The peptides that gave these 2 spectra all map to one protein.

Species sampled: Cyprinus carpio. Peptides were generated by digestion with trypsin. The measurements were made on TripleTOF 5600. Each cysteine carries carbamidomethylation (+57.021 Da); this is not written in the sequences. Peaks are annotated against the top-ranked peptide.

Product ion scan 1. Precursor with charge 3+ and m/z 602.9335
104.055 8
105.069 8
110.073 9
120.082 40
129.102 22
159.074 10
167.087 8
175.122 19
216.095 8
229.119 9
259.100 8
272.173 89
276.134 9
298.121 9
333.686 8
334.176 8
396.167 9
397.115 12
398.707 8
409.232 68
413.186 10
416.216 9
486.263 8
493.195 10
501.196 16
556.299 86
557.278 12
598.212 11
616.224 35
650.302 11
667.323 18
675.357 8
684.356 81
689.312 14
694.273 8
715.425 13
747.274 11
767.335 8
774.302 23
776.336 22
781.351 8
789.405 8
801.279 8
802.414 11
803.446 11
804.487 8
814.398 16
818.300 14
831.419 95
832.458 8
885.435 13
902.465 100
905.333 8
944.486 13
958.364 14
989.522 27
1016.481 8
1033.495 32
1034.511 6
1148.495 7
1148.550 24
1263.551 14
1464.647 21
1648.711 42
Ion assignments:
Imm-M: 104.055
Imm-H: 110.073
Imm-F: 120.082
b2: 159.074
y2: 272.173
int(FQ): 276.134
y3: 409.232
y6(2+): 416.216
int(PSSND): 501.196
y4: 556.299
int(PSSNDD): 616.224
y5-NH3: 667.323
y5: 684.356
y11(2+): 689.312
y13-H2O(2+): 767.335
b8: 774.302
y13(2+): 776.336
y6-NH3: 814.398
y6: 831.419
y7-NH3: 885.435
y7: 902.465
b9: 905.333
b10-H2O: 958.364
y8-NH3: 1016.481
y8: 1033.495
y9: 1148.550
y10: 1263.551
y12: 1464.647
y14: 1648.711
Possible identities:
1. TGPSSNDDMAFQFHPR | 99%

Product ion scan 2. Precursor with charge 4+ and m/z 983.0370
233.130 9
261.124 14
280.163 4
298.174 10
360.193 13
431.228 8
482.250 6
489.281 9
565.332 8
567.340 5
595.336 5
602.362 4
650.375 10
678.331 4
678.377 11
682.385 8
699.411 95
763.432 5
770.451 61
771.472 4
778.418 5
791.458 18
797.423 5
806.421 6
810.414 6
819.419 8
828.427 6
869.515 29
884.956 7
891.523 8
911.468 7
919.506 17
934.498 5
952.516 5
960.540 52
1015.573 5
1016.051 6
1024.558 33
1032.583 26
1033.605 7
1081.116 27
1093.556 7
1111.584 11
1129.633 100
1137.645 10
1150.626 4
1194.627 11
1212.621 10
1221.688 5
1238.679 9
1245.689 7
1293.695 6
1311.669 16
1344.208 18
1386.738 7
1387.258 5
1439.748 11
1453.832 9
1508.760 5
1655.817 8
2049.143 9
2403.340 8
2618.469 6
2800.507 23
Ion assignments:
int(PY-CO): 233.130
int(PY): 261.124
b3-H2O: 298.174
int(PYV): 360.193
int(PYVA): 431.228
int(RNPN): 482.250
y5: 489.281
y11(2+): 565.332
y6: 602.362
y7-NH3: 682.385
y7: 699.411
y8: 770.451
b8: 797.423
b17-H2O(2+): 819.419
b17(2+): 828.427
y9: 869.515
b18(2+): 884.956
b10: 911.468
y18(2+): 960.540
y10-NH3: 1015.573
y19-NH3(2+): 1016.051
b11: 1024.558
y10: 1032.583
y20(2+): 1081.116
b12-H2O: 1093.556
b12: 1111.584
y11: 1129.633
y21(2+): 1137.645
b13-H2O: 1194.627
b13: 1212.621
b24(2+): 1238.679
y23(2+): 1245.689
b14-H2O: 1293.695
b14: 1311.669
b26(2+): 1344.208
b15: 1439.748
y14: 1453.832
b16-H2O: 1508.760
b17: 1655.817
y22: 2403.340
y24: 2618.469
b27: 2800.507
Possible identities:
1. ITTLGSSHGGLSTVQSEILQPVRNPNLPYVAPISGGLR | 99%

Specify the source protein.
Uncharacterized protein lgals4 isoform X3 (lgals4, A0A9R0BDJ3).